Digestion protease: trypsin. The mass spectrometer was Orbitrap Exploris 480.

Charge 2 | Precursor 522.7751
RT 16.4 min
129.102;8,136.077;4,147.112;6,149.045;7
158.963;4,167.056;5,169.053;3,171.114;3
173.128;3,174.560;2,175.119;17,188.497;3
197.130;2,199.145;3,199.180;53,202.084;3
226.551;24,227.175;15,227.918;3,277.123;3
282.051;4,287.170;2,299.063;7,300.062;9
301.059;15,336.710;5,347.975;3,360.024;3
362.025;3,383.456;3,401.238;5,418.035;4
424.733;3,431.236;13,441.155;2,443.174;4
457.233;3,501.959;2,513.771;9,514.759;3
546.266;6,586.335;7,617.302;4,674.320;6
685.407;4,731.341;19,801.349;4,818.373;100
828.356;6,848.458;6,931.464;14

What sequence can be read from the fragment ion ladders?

Neutral precursor mass: 1043.536 Da, from m/z 522.7751 at charge 2+.

Start at 19.018 (water plus a proton) and follow the y series from the C-terminus:
y1 175.119: +156.101 = R
y(n) 431.236: +256.117 = perhaps Q + Q
y(n) 546.266: +115.030 = D
y(n) 617.302: +71.036 = A
y(n) 674.320: +57.018 = G
y(n) 731.341: +57.021 = G
y(n) 818.373: +87.032 = S
y(n) 931.464: +113.091 = L/I
Subtracting the last y ion from MH+: 113.08 = L/I

These steps get as far as LLSGGAD<gap 256.117>R, leaving the gaps open. Read L as L or I.

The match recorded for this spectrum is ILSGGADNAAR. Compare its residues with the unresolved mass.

Gap 256.117 -> NAA (256.117)
The whole peptide comes to 1043.536 Da, against 1043.536 measured.

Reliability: very high, 99%
Ion assignments: 175.12: y1; 199.18: a2; 202.08: int. SGG; 227.18: b2; 431.24: y4; 457.23: y10-H2O++; 513.77: prec-H2O++; 546.27: y5; 617.30: y6; 674.32: y7; 731.34: y8; 801.35: y9-NH3; 818.37: y9; 931.46: y10